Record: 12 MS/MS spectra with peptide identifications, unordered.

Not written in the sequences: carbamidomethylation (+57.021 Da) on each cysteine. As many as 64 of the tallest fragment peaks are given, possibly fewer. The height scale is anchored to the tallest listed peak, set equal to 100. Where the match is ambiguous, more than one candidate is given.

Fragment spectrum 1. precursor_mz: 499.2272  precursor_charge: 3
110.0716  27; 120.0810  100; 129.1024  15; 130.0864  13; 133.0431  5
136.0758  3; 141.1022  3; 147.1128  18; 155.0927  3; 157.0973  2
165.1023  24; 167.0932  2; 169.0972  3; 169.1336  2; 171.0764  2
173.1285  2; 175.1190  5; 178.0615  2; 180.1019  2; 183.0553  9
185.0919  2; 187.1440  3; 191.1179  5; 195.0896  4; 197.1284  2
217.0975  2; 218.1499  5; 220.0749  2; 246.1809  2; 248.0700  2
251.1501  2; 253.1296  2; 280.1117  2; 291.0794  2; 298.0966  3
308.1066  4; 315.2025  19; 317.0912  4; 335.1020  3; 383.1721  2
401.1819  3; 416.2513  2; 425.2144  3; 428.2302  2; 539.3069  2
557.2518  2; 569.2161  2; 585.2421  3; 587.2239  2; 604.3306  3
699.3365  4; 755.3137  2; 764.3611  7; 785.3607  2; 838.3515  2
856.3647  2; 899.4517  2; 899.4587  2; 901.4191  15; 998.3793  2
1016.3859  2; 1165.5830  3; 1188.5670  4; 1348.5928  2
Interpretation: FCSSIHCTSTPAK (almost certain)
Molecular formula: C62H98N18O21S2
Fragment ions: 147.1128 -> y1, 218.1499 -> y2, 315.2025 -> y3, 416.2513 -> y4, 604.3306 -> y6, 764.3611 -> y7, 901.4191 -> y8, 1188.5670 -> y11, 1348.5928 -> y12, 308.1066 -> b2, 129.1024 -> y1-H2O, 130.0864 -> y1-NH3, 280.1117 -> a2, 141.1022 -> int(PA-CO), 169.0972 -> int(PA), 220.0749 -> int(CS-CO), 248.0700 -> int(CS), 251.1501 -> int(IH), 298.0966 -> int(HC), 317.0912 -> int(CSS-H2O), 335.1020 -> int(CSS), 425.2144 -> int(SSIH), 110.0716 -> imm. H, 120.0810 -> imm. F, 133.0431 -> imm. C(cam)

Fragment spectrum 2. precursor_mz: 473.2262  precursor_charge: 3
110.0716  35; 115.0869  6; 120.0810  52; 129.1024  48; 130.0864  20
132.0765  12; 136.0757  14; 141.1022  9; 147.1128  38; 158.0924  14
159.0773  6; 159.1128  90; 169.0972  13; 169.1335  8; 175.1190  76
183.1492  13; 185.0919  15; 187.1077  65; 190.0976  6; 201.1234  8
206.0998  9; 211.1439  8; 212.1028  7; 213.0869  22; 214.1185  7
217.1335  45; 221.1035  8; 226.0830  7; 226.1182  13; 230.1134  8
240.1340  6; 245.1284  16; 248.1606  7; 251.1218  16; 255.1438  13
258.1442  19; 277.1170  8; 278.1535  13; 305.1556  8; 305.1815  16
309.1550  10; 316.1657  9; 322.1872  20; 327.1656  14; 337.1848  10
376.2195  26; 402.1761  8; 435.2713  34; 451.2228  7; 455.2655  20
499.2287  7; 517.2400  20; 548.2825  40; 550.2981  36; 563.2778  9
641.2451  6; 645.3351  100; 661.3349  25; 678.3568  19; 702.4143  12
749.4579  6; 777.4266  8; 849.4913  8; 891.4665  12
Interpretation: NQM[+15.9949]HNVQDIFR (almost certain)
Molecular formula: C59H92N20O19S
Fragment ions: 175.1190 -> y1, 322.1872 -> y2, 435.2713 -> y3, 550.2981 -> y4, 678.3568 -> y5, 777.4266 -> y6, 891.4665 -> y7, 641.2451 -> b5, 158.0924 -> y1-NH3, 661.3349 -> y5-NH3, 226.0830 -> b2-NH3, 110.0716 -> imm. H, 120.0810 -> imm. F

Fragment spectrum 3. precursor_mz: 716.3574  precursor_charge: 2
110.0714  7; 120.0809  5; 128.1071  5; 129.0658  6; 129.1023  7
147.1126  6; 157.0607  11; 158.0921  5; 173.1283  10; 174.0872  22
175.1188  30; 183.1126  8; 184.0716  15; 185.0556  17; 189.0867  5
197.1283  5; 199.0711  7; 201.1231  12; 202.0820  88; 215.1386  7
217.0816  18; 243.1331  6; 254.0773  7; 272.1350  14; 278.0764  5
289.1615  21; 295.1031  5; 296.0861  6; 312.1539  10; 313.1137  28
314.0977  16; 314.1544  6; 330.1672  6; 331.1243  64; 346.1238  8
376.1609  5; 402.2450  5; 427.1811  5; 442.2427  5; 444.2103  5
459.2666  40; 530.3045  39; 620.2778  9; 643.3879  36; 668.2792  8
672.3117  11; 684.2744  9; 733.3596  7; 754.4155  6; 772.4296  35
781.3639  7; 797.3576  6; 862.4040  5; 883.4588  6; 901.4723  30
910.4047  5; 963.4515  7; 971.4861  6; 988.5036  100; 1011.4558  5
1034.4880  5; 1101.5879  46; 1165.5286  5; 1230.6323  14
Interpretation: NSELSEELAGINR (almost certain)
Molecular formula: C58H98N18O24
Fragment ions: 175.1188 -> y1, 289.1615 -> y2, 402.2450 -> y3, 459.2666 -> y4, 530.3045 -> y5, 643.3879 -> y6, 772.4296 -> y7, 901.4723 -> y8, 988.5036 -> y9, 1101.5879 -> y10, 1230.6323 -> y11, 202.0820 -> b2, 331.1243 -> b3, 444.2103 -> b4, 158.0921 -> y1-NH3, 272.1350 -> y2-NH3, 442.2427 -> y4-NH3, 754.4155 -> y7-H2O, 883.4588 -> y8-H2O, 971.4861 -> y9-NH3, 184.0716 -> b2-H2O, 185.0556 -> b2-NH3, 313.1137 -> b3-H2O, 314.0977 -> b3-NH3, 427.1811 -> b4-NH3, 174.0872 -> a2, 129.0658 -> int(AG), 173.1283 -> int(LS-CO), 183.1126 -> int(LS-H2O), 189.0867 -> int(SE-CO), 199.0711 -> int(SE-H2O), 201.1231 -> int(LS), 215.1386 -> int(EL-CO), 217.0816 -> int(SE), 243.1331 -> int(EL), 312.1539 -> int(SEL-H2O), 330.1672 -> int(SEL), 346.1238 -> int(SEE)

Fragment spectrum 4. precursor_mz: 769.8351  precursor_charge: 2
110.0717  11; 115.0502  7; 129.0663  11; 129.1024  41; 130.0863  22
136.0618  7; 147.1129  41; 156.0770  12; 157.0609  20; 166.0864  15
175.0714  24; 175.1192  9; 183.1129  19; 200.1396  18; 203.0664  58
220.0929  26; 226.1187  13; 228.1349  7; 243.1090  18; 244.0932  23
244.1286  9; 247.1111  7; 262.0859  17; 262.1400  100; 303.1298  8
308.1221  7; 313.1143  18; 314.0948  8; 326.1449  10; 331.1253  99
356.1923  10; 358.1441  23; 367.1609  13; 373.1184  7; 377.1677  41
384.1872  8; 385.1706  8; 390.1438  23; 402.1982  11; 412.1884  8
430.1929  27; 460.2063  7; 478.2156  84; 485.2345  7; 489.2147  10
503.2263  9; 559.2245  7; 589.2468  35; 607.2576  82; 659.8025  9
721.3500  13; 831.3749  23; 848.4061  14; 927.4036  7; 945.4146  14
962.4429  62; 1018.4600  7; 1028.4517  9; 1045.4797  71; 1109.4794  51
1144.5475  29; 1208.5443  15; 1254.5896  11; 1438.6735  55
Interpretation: SDQVM[+15.9949]NQIETDDK (almost certain)
Molecular formula: C60H99N17O28S
Protein match: Uncharacterized protein LOC118264236 (LOC118264236, A0A9R0CXH9)
Residues: 461-473
Fragment ions: 147.1129 -> y1, 262.1400 -> y2, 377.1677 -> y3, 478.2156 -> y4, 607.2576 -> y5, 848.4061 -> y7, 962.4429 -> y8, 1109.4794 -> y9, 1208.5443 -> y10, 203.0664 -> b2, 331.1253 -> b3, 430.1929 -> b4, 129.1024 -> y1-H2O, 130.0863 -> y1-NH3, 244.1286 -> y2-H2O, 460.2063 -> y4-H2O, 589.2468 -> y5-H2O, 831.3749 -> y7-NH3, 945.4146 -> y8-NH3, 1045.4797 -> y9-CH4SO, 1144.5475 -> y10-CH4SO, 659.8025 -> y11-H2O++, 313.1143 -> b3-H2O, 314.0948 -> b3-NH3, 559.2245 -> b5-H2O, 175.0714 -> a2, 303.1298 -> a3, 402.1982 -> a4, 200.1396 -> int(QV-CO), 228.1349 -> int(QV), 243.1090 -> int(NQ), 244.0932 -> int(DQ), 247.1111 -> int(VM[+15.9949]), 262.0859 -> int(M[+15.9949]N), 356.1923 -> int(NQI), 390.1438 -> int(M[+15.9949]NQ), 485.2345 -> int(NQIE), 489.2147 -> int(QVM[+15.9949]N), 503.2263 -> int(M[+15.9949]NQI)

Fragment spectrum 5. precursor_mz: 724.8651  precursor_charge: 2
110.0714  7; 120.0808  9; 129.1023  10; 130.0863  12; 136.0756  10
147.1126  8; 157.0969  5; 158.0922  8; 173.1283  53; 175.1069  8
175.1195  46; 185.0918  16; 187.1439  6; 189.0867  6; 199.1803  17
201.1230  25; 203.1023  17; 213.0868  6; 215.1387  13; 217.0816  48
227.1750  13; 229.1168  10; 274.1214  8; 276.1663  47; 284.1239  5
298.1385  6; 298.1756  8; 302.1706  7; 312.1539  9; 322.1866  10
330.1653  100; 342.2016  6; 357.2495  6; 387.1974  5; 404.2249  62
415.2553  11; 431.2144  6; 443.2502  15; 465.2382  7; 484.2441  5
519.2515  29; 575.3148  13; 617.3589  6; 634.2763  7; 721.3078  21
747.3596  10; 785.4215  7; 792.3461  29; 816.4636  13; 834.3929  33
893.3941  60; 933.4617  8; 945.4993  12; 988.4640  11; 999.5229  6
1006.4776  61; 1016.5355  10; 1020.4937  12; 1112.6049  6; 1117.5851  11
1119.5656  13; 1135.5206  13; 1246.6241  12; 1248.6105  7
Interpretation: TDLILTASDDGTAR (almost certain)
Molecular formula: C59H101N17O25
Protein match: Angio-associated migratory cell protein (LOC118273124, A0A2H1WXL3)
Residues: 380-393
Fragment ions: 175.1195 -> y1, 404.2249 -> y4, 519.2515 -> y5, 634.2763 -> y6, 721.3078 -> y7, 792.3461 -> y8, 893.3941 -> y9, 1006.4776 -> y10, 1119.5656 -> y11, 217.0816 -> b2, 330.1653 -> b3, 443.2502 -> b4, 158.0922 -> y1-NH3, 387.1974 -> y4-NH3, 988.4640 -> y10-H2O, 312.1539 -> b3-H2O, 189.0867 -> a2, 302.1706 -> a3, 415.2553 -> a4, 187.1439 -> int(LT-CO), 199.1803 -> int(LI-CO), 201.1230 -> int(DL-CO), 215.1387 -> int(LT), 227.1750 -> int(LI), 229.1168 -> int(DL), 342.2016 -> int(DLI)

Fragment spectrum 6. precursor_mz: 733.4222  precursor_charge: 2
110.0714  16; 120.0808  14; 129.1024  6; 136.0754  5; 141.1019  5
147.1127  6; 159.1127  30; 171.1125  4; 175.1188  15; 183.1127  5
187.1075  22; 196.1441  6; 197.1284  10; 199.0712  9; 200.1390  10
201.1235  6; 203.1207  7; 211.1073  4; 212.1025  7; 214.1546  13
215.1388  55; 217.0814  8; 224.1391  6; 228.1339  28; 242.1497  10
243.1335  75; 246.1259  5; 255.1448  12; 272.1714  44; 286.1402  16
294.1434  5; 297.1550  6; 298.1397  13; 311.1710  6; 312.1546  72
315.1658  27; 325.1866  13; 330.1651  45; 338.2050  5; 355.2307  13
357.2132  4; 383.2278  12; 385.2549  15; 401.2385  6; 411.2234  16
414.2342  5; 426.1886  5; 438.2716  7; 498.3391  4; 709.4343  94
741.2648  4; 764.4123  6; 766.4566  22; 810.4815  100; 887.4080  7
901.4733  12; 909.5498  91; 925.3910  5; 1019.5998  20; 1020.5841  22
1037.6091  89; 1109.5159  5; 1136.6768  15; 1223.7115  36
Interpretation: IESVQVTPNLLPR (almost certain)
Molecular formula: C65H112N18O20
Protein match: Importin subunit alpha (LOC118280503, A0A2H1VR97)
Residues: 269-281
Fragment ions: 175.1188 -> y1, 272.1714 -> y2, 385.2549 -> y3, 498.3391 -> y4, 709.4343 -> y6, 810.4815 -> y7, 909.5498 -> y8, 1037.6091 -> y9, 1136.6768 -> y10, 1223.7115 -> y11, 243.1335 -> b2, 330.1651 -> b3, 255.1448 -> y2-NH3, 1019.5998 -> y9-H2O, 1020.5841 -> y9-NH3, 312.1546 -> b3-H2O, 411.2234 -> b4-H2O, 215.1388 -> a2, 159.1127 -> int(SV-CO), 183.1127 -> int(VT-H2O), 187.1075 -> int(SV), 199.0712 -> int(ES-H2O), 200.1390 -> int(VQ-CO), 201.1235 -> int(VT), 212.1025 -> int(PN), 217.0814 -> int(ES), 228.1339 -> int(VQ), 297.1550 -> int(SVQ-H2O), 315.1658 -> int(SVQ), 325.1866 -> int(PNL), 414.2342 -> int(SVQV), 438.2716 -> int(PNLL)

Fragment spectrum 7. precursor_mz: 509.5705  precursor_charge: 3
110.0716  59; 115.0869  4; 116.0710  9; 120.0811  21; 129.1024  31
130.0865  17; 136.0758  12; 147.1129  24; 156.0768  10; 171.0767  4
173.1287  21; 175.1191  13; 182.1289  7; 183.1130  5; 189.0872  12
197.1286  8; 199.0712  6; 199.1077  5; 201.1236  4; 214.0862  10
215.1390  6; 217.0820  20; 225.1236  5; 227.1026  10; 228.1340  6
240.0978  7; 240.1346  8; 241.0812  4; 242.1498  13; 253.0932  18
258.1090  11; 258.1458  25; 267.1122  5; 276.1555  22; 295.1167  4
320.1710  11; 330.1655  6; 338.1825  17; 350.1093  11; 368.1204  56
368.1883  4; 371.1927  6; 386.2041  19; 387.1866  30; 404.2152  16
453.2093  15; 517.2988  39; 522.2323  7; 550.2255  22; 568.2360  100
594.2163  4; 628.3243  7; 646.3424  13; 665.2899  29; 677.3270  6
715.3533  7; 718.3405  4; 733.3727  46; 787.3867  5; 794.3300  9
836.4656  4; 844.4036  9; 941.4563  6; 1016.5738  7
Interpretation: SIHDDPESEIQEK (almost certain)
Molecular formula: C63H99N17O27
Protein match: Interferon-related developmental regulator 2 isoform X2 (LOC118280524, A0A9R0E1H5)
Residues: 45-57
Fragment ions: 147.1129 -> y1, 276.1555 -> y2, 404.2152 -> y3, 517.2988 -> y4, 646.3424 -> y5, 733.3727 -> y6, 201.1236 -> b2, 338.1825 -> b3, 453.2093 -> b4, 568.2360 -> b5, 665.2899 -> b6, 794.3300 -> b7, 129.1024 -> y1-H2O, 130.0865 -> y1-NH3, 258.1458 -> y2-H2O, 386.2041 -> y3-H2O, 387.1866 -> y3-NH3, 628.3243 -> y5-H2O, 844.4036 -> y7-H2O, 941.4563 -> y8-H2O, 183.1130 -> b2-H2O, 320.1710 -> b3-H2O, 550.2255 -> b5-H2O, 173.1287 -> a2, 189.0872 -> int(ES-CO), 199.0712 -> int(ES-H2O), 199.1077 -> int(PE-CO), 217.0820 -> int(ES), 227.1026 -> int(PE), 240.0978 -> int(QE-H2O), 242.1498 -> int(IQ), 253.0932 -> int(HD), 258.1090 -> int(QE), 330.1655 -> int(SEI), 368.1204 -> int(HDD), 371.1927 -> int(EIQ), 110.0716 -> imm. H

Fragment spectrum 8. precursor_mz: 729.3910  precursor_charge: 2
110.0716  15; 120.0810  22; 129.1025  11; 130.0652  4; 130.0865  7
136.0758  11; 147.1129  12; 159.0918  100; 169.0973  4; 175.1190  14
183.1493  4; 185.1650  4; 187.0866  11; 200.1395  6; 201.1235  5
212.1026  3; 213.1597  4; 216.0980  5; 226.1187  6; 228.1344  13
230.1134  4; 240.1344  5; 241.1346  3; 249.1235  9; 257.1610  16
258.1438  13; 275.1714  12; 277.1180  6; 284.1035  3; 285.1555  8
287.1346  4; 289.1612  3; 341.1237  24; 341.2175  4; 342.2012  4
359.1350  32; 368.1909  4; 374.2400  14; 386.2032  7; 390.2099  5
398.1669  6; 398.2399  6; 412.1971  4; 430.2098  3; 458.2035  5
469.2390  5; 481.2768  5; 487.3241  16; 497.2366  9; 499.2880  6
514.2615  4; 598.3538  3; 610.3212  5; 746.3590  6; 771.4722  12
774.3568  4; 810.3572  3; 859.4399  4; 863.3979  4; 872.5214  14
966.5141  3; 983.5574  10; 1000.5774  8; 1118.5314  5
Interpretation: GDWVQTGGAVLVQK (almost certain)
Molecular formula: C65H104N18O20
Protein match: Prostamide/prostaglandin F synthase (LOC118276631, A0A9R0EQQ5)
Residues: 139-152
Fragment ions: 147.1129 -> y1, 275.1714 -> y2, 374.2400 -> y3, 487.3241 -> y4, 771.4722 -> y8, 872.5214 -> y9, 1000.5774 -> y10, 359.1350 -> b3, 458.2035 -> b4, 129.1025 -> y1-H2O, 130.0865 -> y1-NH3, 257.1610 -> y2-H2O, 258.1438 -> y2-NH3, 983.5574 -> y10-NH3, 341.1237 -> b3-H2O, 430.2098 -> a4, 185.1650 -> int(VL-CO), 200.1395 -> int(VQ-CO), 212.1026 -> int(QT-H2O), 213.1597 -> int(VL), 216.0980 -> int(TGG), 228.1344 -> int(VQ), 230.1134 -> int(QT), 285.1555 -> int(GGAV), 287.1346 -> int(QTG), 341.2175 -> int(LVQ), 386.2032 -> int(VQTG), 159.0918 -> imm. W

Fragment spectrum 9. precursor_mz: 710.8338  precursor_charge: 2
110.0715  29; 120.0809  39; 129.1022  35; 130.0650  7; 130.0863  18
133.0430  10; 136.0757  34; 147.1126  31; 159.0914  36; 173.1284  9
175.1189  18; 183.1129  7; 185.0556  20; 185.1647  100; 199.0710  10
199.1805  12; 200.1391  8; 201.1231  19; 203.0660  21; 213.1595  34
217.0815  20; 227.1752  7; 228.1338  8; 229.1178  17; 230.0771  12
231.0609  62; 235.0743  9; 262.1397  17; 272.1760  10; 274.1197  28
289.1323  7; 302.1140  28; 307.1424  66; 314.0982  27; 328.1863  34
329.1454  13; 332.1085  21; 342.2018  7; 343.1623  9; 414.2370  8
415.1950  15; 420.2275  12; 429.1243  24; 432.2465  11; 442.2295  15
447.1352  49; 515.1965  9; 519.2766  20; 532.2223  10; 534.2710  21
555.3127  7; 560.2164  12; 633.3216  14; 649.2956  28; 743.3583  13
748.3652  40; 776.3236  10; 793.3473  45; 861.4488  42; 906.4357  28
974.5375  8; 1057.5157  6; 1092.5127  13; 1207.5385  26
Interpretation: DDTDIIVDNICK (almost certain)
Molecular formula: C58H97N15O24S
Fragment ions: 147.1126 -> y1, 307.1424 -> y2, 420.2275 -> y3, 534.2710 -> y4, 649.2956 -> y5, 748.3652 -> y6, 861.4488 -> y7, 974.5375 -> y8, 231.0609 -> b2, 332.1085 -> b3, 447.1352 -> b4, 560.2164 -> b5, 129.1022 -> y1-H2O, 130.0863 -> y1-NH3, 289.1323 -> y2-H2O, 314.0982 -> b3-H2O, 429.1243 -> b4-H2O, 203.0660 -> a2, 532.2223 -> a5, 328.1863 -> int(IVD), 329.1454 -> int(VDN), 342.2018 -> int(DII), 343.1623 -> int(DNI), 442.2295 -> int(IVDN), 133.0430 -> imm. C(cam)

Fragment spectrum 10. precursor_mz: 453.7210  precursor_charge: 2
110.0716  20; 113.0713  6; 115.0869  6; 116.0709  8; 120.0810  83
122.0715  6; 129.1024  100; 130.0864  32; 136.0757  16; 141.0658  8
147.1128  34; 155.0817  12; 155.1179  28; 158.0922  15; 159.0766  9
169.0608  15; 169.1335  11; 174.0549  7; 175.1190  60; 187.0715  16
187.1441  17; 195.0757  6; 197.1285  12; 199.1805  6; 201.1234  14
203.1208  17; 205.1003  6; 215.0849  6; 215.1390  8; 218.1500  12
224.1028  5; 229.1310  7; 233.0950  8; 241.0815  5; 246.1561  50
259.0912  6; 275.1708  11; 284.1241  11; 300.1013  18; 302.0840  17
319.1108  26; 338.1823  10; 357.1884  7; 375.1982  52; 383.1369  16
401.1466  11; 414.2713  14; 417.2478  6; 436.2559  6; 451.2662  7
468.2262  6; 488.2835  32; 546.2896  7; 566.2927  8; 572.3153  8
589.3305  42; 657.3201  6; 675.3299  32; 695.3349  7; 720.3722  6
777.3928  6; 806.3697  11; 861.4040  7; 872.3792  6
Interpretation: EGMTIEAR (almost certain)
Molecular formula: C36H63N11O14S
Fragment ions: 175.1190 -> y1, 246.1561 -> y2, 375.1982 -> y3, 488.2835 -> y4, 589.3305 -> y5, 720.3722 -> y6, 777.3928 -> y7, 187.0715 -> b2, 158.0922 -> y1-NH3, 229.1310 -> y2-NH3, 357.1884 -> y3-H2O, 169.0608 -> b2-H2O, 300.1013 -> b3-H2O, 401.1466 -> b4-H2O, 159.0766 -> a2

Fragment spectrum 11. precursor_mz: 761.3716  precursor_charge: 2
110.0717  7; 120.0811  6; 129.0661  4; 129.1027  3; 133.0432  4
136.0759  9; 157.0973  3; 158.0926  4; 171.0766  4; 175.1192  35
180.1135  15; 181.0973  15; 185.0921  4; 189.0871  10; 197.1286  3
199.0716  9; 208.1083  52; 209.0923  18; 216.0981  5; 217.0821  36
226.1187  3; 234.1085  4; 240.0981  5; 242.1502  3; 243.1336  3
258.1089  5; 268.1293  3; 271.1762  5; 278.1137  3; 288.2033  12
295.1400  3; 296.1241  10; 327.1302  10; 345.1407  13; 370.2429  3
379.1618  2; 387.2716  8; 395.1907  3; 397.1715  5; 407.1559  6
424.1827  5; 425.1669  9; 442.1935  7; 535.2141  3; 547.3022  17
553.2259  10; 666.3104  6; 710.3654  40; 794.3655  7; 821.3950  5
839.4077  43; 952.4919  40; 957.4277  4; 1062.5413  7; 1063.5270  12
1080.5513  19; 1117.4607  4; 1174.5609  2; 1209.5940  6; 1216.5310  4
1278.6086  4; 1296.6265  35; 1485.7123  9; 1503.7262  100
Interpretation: QPSEQLEYCVLR (almost certain)
Molecular formula: C65H104N18O22S
Fragment ions: 175.1192 -> y1, 288.2033 -> y2, 387.2716 -> y3, 547.3022 -> y4, 710.3654 -> y5, 839.4077 -> y6, 952.4919 -> y7, 1080.5513 -> y8, 1209.5940 -> y9, 1296.6265 -> y10, 226.1187 -> b2, 442.1935 -> b4, 158.0926 -> y1-NH3, 271.1762 -> y2-NH3, 370.2429 -> y3-NH3, 821.3950 -> y6-H2O, 1062.5413 -> y8-H2O, 1063.5270 -> y8-NH3, 1278.6086 -> y10-H2O, 208.1083 -> b2-H2O, 209.0923 -> b2-NH3, 295.1400 -> b3-H2O, 296.1241 -> b3-NH3, 424.1827 -> b4-H2O, 425.1669 -> b4-NH3, 553.2259 -> b5-NH3, 666.3104 -> b6-NH3, 794.3655 -> b7-H2O, 957.4277 -> b8-H2O, 1117.4607 -> b9-H2O, 1216.5310 -> b10-H2O, 157.0973 -> int(PS-CO), 185.0921 -> int(PS), 189.0871 -> int(SE-CO), 199.0716 -> int(SE-H2O), 217.0821 -> int(SE), 240.0981 -> int(EQ-H2O), 242.1502 -> int(QL), 243.1336 -> int(LE), 258.1089 -> int(EQ), 327.1302 -> int(SEQ-H2O), 345.1407 -> int(SEQ), 133.0432 -> imm. C(cam), 136.0759 -> imm. Y

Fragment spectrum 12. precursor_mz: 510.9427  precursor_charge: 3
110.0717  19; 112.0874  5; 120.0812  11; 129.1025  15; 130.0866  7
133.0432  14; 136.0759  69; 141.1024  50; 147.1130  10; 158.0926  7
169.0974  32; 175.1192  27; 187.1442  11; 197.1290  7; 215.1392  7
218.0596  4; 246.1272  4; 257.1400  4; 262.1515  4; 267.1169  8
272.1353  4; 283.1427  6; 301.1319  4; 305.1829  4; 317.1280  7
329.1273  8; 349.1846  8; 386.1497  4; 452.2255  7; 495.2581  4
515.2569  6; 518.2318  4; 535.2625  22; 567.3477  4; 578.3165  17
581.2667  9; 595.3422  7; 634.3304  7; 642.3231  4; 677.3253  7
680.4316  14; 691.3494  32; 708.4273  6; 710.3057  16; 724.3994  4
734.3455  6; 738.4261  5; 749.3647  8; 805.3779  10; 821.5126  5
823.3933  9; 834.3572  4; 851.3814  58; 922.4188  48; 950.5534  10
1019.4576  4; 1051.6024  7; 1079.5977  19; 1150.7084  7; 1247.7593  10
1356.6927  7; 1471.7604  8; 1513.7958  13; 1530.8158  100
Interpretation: RRPANLLEEYNR (almost certain)
Molecular formula: C65H107N23O20
Fragment ions: 175.1192 -> y1, 452.2255 -> y3, 581.2667 -> y4, 710.3057 -> y5, 823.3933 -> y6, 595.3422 -> b5, 708.4273 -> b6, 821.5126 -> b7, 950.5534 -> b8, 1079.5977 -> b9, 1356.6927 -> b11, 158.0926 -> y1-NH3, 272.1353 -> y2-NH3, 805.3779 -> y6-H2O, 578.3165 -> b5-NH3, 567.3477 -> a5, 680.4316 -> a6, 1051.6024 -> a9, 1530.8158 -> p, 283.1427 -> int(PAN), 112.0874 -> imm. R-NH3, 136.0759 -> imm. Y

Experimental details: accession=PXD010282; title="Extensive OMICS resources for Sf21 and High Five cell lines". The study's record names Spodoptera frugiperda and Trichoplusia ni. Digestion enzyme: trypsin. These are deconvoluted peaks, so an ion of higher charge, the precursor included, can appear at its 1+ m/z.